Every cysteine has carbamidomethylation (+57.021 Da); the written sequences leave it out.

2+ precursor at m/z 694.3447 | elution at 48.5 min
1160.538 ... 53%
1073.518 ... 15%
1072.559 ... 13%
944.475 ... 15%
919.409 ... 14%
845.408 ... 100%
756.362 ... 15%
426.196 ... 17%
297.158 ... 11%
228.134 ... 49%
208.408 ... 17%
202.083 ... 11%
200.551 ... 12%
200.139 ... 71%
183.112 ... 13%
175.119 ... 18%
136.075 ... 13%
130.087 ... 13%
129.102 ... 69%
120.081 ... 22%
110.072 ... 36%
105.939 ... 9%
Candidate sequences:
1. NLSEVPQCVWR, probability 99%
Chemical formula: C60H94N18O18S
Error: +2.5 ppm
Intensity explained: 49%
Bonds covered: 5 of 10
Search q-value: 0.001
From protein: Leucine-rich repeat-containing protein 40 (LRRC40, Q9H9A6)
Location: 47-57
Order not shown by the fragments: N1-L2, P6-W10
Assigned peaks:
| m/z | ion |
|---|---|
| 845.41 | y6 |
| 200.14 | a2 |
| 228.13 | b2 |
| 175.12 | y1 |
| 426.20 | b4-H2O |
| 1073.52 | y8 |
| 944.48 | y7 |
| 297.16 | b3-H2O |

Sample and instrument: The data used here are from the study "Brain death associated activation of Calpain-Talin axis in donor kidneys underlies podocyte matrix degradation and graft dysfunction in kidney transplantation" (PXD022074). The sample material stems from Homo sapiens. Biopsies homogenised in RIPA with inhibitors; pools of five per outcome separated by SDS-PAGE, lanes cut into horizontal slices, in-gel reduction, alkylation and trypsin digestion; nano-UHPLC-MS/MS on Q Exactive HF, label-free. Recorded for this sample: run type: fraction series; material: kidney cortex biopsy, pooled; fraction: gel slice 11. Protein cleavage by trypsin. Instrument: Q Exactive HF.